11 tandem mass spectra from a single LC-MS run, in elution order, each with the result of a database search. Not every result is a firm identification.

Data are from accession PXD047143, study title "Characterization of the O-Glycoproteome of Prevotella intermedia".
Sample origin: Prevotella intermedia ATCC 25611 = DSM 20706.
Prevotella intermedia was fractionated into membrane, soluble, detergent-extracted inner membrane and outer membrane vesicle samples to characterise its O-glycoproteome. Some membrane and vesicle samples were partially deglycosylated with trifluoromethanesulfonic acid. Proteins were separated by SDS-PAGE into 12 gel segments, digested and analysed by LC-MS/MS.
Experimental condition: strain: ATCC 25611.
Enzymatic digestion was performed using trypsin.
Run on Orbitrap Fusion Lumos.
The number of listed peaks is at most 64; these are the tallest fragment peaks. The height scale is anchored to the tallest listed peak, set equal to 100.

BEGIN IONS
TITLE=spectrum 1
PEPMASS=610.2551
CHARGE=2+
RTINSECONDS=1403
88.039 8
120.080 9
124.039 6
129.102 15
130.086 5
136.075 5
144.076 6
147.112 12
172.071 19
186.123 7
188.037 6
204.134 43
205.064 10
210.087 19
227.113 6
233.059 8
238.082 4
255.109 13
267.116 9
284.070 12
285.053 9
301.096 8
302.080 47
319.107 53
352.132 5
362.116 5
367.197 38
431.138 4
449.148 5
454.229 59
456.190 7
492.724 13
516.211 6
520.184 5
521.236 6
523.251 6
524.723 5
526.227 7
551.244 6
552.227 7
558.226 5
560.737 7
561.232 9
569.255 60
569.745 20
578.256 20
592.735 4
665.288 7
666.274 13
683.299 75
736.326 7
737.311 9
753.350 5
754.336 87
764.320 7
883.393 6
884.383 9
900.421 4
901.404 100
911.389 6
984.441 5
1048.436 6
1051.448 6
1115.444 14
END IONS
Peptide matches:
- NGM[Oxidation]FANN[Deamidated]SYGK | 0.95
Mods: oxidation on M3 and deamidation on N7; Precursor mass error: -1.5 ppm; Intensity explained: 79%; Order not fixed by the main ion series: N1-G2
Peak assignments: 147.112: y1; 204.134: y2; 367.197: y3; 454.229: y4; 569.255: y5; 683.299: y6; 754.336: y7; 901.404: y8; 1048.436: y9; 524.723: y9²⁺; 172.071: b2; 319.107: b3; 129.102: y1-H2O; 130.086: y1-NH3; 186.123: y2-H2O; 551.244: y5-H2O; 552.227: y5-NH3; 665.288: y6-H2O; 666.274: y6-NH3; 736.326: y7-H2O; 737.311: y7-NH3; 883.393: y8-H2O; 884.383: y8-NH3; 984.441: y9-CH4SO; 492.724: y9-CH4SO²⁺; 516.211: y9-NH3²⁺; 255.109: b3-CH4SO; 301.096: b3-H2O; 302.080: b3-NH3; 449.148: b4-NH3; 520.184: b5-NH3; 144.076: a2; 578.256: prec-CH4SO²⁺; 205.064: internal GM[Oxidation]; 352.132: internal GM[Oxidation]F; 120.080: imm(F); 136.075: imm(Y)

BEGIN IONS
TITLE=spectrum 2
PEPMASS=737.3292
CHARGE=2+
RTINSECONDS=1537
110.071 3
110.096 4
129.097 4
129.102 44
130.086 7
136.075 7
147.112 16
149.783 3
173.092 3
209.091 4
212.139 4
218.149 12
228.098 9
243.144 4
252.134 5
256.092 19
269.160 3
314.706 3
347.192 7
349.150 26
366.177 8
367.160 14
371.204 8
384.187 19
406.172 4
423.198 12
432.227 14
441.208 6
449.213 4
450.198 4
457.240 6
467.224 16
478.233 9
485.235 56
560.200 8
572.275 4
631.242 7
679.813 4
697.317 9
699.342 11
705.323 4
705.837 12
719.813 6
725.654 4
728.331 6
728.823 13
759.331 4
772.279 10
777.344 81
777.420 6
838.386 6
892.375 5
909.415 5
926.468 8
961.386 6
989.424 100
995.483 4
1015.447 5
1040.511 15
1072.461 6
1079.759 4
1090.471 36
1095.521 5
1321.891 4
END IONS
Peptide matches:
- [Delta:H(2)C(2)]-DNKTPDPSDMEAK | 0.80
Peak assignments: 147.112: y1; 218.149: y2; 347.192: y3; 478.233: y4; 777.344: y7; 892.375: y8; 989.424: y9; 1090.471: y10; 256.092: b2; 384.187: b3; 485.235: b4; 697.317: b6; 441.208: b8²⁺; 129.102: y1-H2O; 130.086: y1-NH3; 759.331: y7-H2O; 1072.461: y10-H2O; 366.177: b3-H2O; 367.160: b3-NH3; 467.224: b4-H2O; 228.098: a2; 457.240: a4; 728.331: prec-H2O²⁺; 728.823: prec-NH3²⁺; 243.144: internal NK; 560.200: internal PSDME; 631.242: internal PSDMEA

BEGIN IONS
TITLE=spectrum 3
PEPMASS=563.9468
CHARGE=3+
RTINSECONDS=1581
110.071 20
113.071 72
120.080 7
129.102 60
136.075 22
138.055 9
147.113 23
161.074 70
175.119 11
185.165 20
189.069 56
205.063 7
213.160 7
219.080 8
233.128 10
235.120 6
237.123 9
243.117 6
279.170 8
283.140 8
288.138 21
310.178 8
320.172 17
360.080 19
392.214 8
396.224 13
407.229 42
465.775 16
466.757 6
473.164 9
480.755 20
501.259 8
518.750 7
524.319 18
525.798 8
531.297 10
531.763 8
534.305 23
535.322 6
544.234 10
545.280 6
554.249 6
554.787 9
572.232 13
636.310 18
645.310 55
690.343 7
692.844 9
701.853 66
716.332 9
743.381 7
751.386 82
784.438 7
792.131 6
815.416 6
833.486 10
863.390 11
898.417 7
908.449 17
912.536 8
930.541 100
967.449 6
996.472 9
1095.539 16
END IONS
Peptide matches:
- GMVLC[Cysteinyl]HPGQIKPYK | 0.90
Mods: cysteinylation on C5; Precursor mass error: -0.9 ppm; Intensity explained: 67%; Order not fixed by the main ion series: G1-M2, G8-I10
Peak assignments: 147.113: y1; 310.178: y2; 407.229: y3; 535.322: y4; 833.486: y7; 930.541: y8; 465.775: y8²⁺; 534.305: y9²⁺; 645.310: y10²⁺; 701.853: y11²⁺; 751.386: y12²⁺; 501.259: y12³⁺; 189.069: b2; 288.138: b3; 129.102: y1-H2O; 161.074: a2; 185.165: internal VL-CO; 213.160: internal VL; 235.120: internal HP; 283.140: internal PGQ; 360.080: internal C[Cysteinyl]H; 396.224: internal PGQI; 473.164: internal LC[Cysteinyl]H; 524.319: internal PGQIK; 572.232: internal VLC[Cysteinyl]H; 110.071: imm(H); 136.075: imm(Y)

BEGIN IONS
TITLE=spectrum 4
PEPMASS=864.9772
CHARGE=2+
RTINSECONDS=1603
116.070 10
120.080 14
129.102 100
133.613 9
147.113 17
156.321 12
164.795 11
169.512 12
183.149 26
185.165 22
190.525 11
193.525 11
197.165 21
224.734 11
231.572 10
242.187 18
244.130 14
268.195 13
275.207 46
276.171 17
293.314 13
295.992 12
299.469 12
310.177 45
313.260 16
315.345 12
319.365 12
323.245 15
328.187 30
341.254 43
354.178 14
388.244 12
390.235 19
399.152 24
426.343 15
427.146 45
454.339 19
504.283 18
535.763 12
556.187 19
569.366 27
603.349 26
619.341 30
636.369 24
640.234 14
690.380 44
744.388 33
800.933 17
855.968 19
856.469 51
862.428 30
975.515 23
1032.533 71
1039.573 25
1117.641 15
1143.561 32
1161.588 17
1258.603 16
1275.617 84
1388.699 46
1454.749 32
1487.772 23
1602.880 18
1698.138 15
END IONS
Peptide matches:
- KIVIN[Deamidated]QGLGDATQDKK | 0.85
- KIVINQ[Deamidated]GLGDATQDKK | 0.15
Mods: deamidation on N5; Precursor mass error: -1.1 ppm; Intensity explained: 61%; Order not fixed by the main ion series: G9-D10, T12-Q13
Peak assignments under the best match: 147.113: y1; 275.207: y2; 390.235: y3; 619.341: y5; 690.380: y6; 862.428: y8; 975.515: y9; 1032.533: y10; 1275.617: y12; 1388.699: y13; 1487.772: y14; 744.388: y14²⁺; 800.933: y15²⁺; 242.187: b2; 341.254: b3; 454.339: b4; 569.366: b5; 1039.573: b10; 1454.749: b14; 129.102: y1-H2O; 1143.561: y11-NH3; 323.245: b3-H2O; 313.260: a3; 426.343: a4; 855.968: prec-H2O²⁺; 856.469: prec-NH3²⁺; 244.130: internal DK; 328.187: internal VIN[Deamidated]

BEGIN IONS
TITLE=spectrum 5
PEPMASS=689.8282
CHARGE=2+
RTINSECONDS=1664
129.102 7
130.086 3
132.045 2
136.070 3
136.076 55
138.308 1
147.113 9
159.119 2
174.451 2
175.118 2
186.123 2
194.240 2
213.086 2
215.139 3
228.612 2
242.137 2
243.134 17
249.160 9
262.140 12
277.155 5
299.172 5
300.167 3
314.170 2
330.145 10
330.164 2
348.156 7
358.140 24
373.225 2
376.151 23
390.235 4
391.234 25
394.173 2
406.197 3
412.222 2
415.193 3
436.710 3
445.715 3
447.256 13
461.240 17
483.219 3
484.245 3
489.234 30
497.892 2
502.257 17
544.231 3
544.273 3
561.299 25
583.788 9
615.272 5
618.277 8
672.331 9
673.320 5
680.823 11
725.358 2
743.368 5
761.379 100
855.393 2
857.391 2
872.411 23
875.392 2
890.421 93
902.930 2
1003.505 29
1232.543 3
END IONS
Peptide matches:
- [Glu->pyro-Glu]-ETYLEAENGKDK | 0.75
Peak assignments: 147.113: y1; 262.140: y2; 390.235: y3; 447.256: y4; 561.299: y5; 761.379: y7; 890.421: y8; 445.715: y8²⁺; 1003.505: y9; 502.257: y9²⁺; 583.788: y10²⁺; 213.086: b2; 376.151: b3; 489.234: b4; 618.277: b5; 1232.543: b11; 129.102: y1-H2O; 130.086: y1-NH3; 544.273: y5-NH3; 672.331: y6-H2O; 673.320: y6-NH3; 743.368: y7-H2O; 872.411: y8-H2O; 436.710: y8-H2O²⁺; 358.140: b3-H2O; 348.156: a3; 461.240: a4; 680.823: prec-H2O²⁺; 186.123: internal GK; 215.139: internal LE-CO; 243.134: internal LE; 249.160: internal YL-CO; 277.155: internal YL; 300.167: internal NGK; 314.170: internal LEA; 406.197: internal YLE; 415.193: internal NGKD; 136.076: imm(Y)

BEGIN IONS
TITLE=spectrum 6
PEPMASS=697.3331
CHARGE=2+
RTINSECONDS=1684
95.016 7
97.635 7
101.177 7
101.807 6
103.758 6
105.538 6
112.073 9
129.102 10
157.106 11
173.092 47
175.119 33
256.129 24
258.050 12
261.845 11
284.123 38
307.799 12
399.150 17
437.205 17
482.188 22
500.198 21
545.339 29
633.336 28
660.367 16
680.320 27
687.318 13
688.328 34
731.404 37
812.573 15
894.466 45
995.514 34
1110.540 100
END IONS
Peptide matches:
- [Delta:H(2)C(2)]-EQDTYADKLER | 0.90
Mods: an acetaldehyde adduct on the N-terminus; Precursor mass error: -0.3 ppm; Intensity explained: 64%; Order not fixed by the main ion series: E1-Q2, K8-E10
Peak assignments: 175.119: y1; 545.339: y4; 660.367: y5; 731.404: y6; 894.466: y7; 995.514: y8; 1110.540: y9; 284.123: b2; 399.150: b3; 500.198: b4; 482.188: b4-H2O; 256.129: a2; 688.328: prec-H2O²⁺

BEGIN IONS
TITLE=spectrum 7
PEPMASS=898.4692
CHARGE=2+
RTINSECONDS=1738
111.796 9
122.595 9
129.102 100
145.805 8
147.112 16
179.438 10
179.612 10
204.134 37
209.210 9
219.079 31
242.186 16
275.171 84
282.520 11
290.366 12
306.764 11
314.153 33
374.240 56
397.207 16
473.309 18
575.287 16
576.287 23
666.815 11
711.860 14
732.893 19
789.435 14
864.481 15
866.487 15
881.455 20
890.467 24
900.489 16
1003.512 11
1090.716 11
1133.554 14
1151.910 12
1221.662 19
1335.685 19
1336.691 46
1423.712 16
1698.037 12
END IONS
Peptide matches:
- MSIKDN[Deamidated]NKYEVVVAGK | 0.50
- MSIKDNN[Deamidated]KYEVVVAGK | 0.45
Peak assignments under the best match: 147.112: y1; 204.134: y2; 275.171: y3; 374.240: y4; 473.309: y5; 864.481: y8; 1221.662: y11; 1336.691: y12; 732.893: y13²⁺; 789.435: y14²⁺; 219.079: b2; 575.287: b5; 711.860: b12²⁺; 129.102: y1-H2O; 314.153: b3-H2O; 242.186: internal IK

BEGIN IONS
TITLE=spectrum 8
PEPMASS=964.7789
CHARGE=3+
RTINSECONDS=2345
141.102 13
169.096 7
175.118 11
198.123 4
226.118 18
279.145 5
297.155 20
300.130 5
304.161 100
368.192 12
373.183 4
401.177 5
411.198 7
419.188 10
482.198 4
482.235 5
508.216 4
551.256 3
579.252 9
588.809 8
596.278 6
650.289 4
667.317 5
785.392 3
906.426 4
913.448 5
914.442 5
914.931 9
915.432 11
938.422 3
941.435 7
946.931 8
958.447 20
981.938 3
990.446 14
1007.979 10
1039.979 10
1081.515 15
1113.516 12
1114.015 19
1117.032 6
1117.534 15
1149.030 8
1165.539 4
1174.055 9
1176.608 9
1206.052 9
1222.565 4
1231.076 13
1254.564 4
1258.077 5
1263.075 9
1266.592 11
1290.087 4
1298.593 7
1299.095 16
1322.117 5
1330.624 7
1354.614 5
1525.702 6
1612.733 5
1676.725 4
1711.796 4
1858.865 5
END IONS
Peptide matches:
- APQANNAFVSPEM[Oxidation]NNDFVQNLRN[Deamidated]ER | 0.98
Mods: oxidation on M13 and deamidation on N23; Precursor mass error: -3.7 ppm; Intensity explained: 86%; Order not fixed by the main ion series: A1-P2, P11-D16, F17-R22
Peak assignments: 175.118: y1; 304.161: y2; 419.188: y3; 1176.608: y9; 588.809: y9²⁺; 946.931: y15²⁺; 990.446: y16²⁺; 1039.979: y17²⁺; 1113.516: y18²⁺; 1149.030: y19²⁺; 1206.052: y20²⁺; 1263.075: y21²⁺; 1298.593: y22²⁺; 169.096: b2; 297.155: b3; 368.192: b4; 482.235: b5; 596.278: b6; 667.317: b7; 913.448: b9; 401.177: y3-H2O; 785.392: y6-NH3; 914.931: y15-CH4SO²⁺; 938.422: y15-NH3²⁺; 958.447: y16-CH4SO²⁺; 981.938: y16-NH3²⁺; 1007.979: y17-CH4SO²⁺; 1081.515: y18-CH4SO²⁺; 1117.032: y19-CH4SO²⁺; 1174.055: y20-CH4SO²⁺; 1231.076: y21-CH4SO²⁺; 1254.564: y21-NH3²⁺; 1266.592: y22-CH4SO²⁺; 1290.087: y22-NH3²⁺; 279.145: b3-H2O; 579.252: b6-NH3; 650.289: b7-NH3; 141.102: a2; 198.123: internal PQ-CO; 226.118: internal PQ; 300.130: internal ANN; 411.198: internal PQAN; 915.432: y15-CH4SO²⁺ 13C; 1114.015: y18²⁺ 13C; 1117.534: y19-CH4SO²⁺ 13C; 1299.095: y22²⁺ 13C

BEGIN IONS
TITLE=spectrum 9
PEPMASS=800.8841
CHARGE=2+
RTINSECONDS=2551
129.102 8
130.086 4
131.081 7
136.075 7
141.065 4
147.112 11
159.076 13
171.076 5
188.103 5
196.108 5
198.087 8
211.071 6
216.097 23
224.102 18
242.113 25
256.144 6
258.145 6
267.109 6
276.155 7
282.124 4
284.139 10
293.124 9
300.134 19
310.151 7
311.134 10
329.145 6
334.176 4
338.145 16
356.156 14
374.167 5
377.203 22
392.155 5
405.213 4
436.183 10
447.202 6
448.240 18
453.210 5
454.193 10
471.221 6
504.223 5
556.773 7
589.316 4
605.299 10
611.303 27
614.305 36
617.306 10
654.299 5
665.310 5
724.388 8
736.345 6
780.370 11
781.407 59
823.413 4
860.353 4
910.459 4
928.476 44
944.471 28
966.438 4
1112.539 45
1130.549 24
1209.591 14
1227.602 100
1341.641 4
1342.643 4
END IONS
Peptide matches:
- GTTNPW[Oxidation]FGLYATEK | 0.75
Peak assignments: 147.112: y1; 276.155: y2; 377.203: y3; 448.240: y4; 611.303: y5; 724.388: y6; 781.407: y7; 928.476: y8; 1130.549: y9; 1227.602: y10; 614.305: y10²⁺; 1341.641: y11; 159.076: b2; 374.167: b4; 471.221: b5; 129.102: y1-H2O; 130.086: y1-NH3; 258.145: y2-H2O; 910.459: y8-H2O; 1112.539: y9-H2O; 556.773: y9-H2O²⁺; 1209.591: y10-H2O; 605.299: y10-H2O²⁺; 141.065: b2-H2O; 242.113: b3-H2O; 356.156: b4-H2O; 453.210: b5-H2O; 454.193: b5-NH3; 860.353: b8-NH3; 131.081: a2; 188.103: internal TN-CO; 198.087: internal TN-H2O; 216.097: internal TN; 300.134: internal PW[Oxidation]; 334.176: internal GLY; 405.213: internal GLYA; 447.202: internal PW[Oxidation]F; 504.223: internal PW[Oxidation]FG; 617.306: internal PW[Oxidation]FGL; 780.370: internal PW[Oxidation]FGLY; 136.075: imm(Y); 1342.643: y11 13C

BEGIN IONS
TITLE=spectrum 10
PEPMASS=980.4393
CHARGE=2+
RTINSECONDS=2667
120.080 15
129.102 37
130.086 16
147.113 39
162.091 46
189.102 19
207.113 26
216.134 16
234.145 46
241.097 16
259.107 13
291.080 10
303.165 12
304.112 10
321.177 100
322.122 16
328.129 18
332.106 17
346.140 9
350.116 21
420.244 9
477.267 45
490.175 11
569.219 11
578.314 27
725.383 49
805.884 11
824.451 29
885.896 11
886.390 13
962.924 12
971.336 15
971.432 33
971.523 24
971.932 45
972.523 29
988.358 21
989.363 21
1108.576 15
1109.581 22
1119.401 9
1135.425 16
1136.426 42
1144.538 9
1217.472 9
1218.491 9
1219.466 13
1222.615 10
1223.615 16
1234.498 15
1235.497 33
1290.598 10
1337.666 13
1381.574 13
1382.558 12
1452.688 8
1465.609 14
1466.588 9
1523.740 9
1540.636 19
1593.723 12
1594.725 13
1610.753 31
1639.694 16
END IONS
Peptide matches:
- [Carbamyl]-FC[Carbamidomethyl]SADNNHFVFTGVSSK | 0.35
Peak assignments: 147.113: y1; 234.145: y2; 321.177: y3; 420.244: y4; 477.267: y5; 578.314: y6; 725.383: y7; 824.451: y8; 971.523: y9; 1108.576: y10; 1222.615: y11; 1136.426: b9; 1235.497: b10; 1382.558: b11; 1540.636: b13; 1639.694: b14; 129.102: y1-H2O; 130.086: y1-NH3; 216.134: y2-H2O; 303.165: y3-H2O; 971.336: b8-H2O; 1119.401: b9-NH3; 1217.472: b10-H2O; 1466.588: b12-NH3; 971.432: prec-H2O²⁺; 120.080: imm(F); 971.932: prec-H2O²⁺ 13C; 972.523: y9 13C

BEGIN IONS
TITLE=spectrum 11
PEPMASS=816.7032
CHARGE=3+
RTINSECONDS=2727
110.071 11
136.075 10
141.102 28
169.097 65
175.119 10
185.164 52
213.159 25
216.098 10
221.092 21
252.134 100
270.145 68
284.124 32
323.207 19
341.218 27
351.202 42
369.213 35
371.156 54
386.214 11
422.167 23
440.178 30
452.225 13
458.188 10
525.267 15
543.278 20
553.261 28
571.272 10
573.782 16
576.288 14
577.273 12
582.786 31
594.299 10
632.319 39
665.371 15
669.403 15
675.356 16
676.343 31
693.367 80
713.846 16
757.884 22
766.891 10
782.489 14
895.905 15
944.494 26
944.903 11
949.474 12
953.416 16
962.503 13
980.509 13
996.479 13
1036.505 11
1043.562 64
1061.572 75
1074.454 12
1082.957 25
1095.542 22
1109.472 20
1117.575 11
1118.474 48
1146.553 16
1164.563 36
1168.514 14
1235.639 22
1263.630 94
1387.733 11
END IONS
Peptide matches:
- IVASGDDYSDGEQQYLAVLPNR with a calcium ion in place of two protons (+37.947 Da); the site is not settled | 0.40
Peak assignments: 175.119: y1; 386.214: y3; 669.403: y6; 782.489: y7; 1387.733: y12; 895.905: y15²⁺; 953.416: y16²⁺; 1082.957: y19²⁺; 1118.474: y20²⁺; 213.159: b2; 543.278: b6; 944.903: y16-NH3²⁺; 1109.472: y20-H2O²⁺; 525.267: b6-H2O; 185.164: a2; 136.075: imm(Y)